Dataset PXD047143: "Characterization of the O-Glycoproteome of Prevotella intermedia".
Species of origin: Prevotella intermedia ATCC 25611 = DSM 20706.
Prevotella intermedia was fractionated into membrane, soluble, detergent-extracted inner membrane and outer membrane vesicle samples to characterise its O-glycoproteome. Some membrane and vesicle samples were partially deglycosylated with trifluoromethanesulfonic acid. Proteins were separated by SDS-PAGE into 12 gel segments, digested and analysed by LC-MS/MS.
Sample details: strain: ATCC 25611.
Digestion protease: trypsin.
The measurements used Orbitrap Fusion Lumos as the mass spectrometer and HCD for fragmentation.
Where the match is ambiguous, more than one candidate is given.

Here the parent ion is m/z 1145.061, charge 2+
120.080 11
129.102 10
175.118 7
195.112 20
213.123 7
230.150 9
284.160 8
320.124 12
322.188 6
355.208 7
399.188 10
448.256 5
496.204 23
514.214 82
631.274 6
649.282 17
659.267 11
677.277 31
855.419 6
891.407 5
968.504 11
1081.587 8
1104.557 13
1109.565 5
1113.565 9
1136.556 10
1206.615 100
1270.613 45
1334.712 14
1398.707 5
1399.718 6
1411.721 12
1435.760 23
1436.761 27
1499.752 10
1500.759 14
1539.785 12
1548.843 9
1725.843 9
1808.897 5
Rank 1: (+42.01)-IGADDYITKPFSM(+15.99)EELVFR, probability 0.85; else another sequence or form, probability 0.15
Chemical formula: C104H157N23O33S
Calculated mass: 2288.1035 Da
Bond coverage: 10 of 18
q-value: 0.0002
Observed mass: 2288.107 Da
Peak annotations:
120.080: Imm-F
175.118: y1
195.112: b2-H2O
213.123: b2
230.150: int. TK
284.160: b3
322.188: y2
399.188: b4
496.204: b5-H2O
514.214: b5
649.282: a6
659.267: b6-H2O
677.277: b6
891.407: b8
1109.565: y9-CH4SO
1206.615: y10-CH4SO
1270.613: y10
1334.712: y11-CH4SO
1398.707: y11
1399.718: y11 isotope
1435.760: y12-CH4SO
1436.761: y12-CH4SO isotope
1499.752: y12
1500.759: y12 isotope
1548.843: y13-CH4SO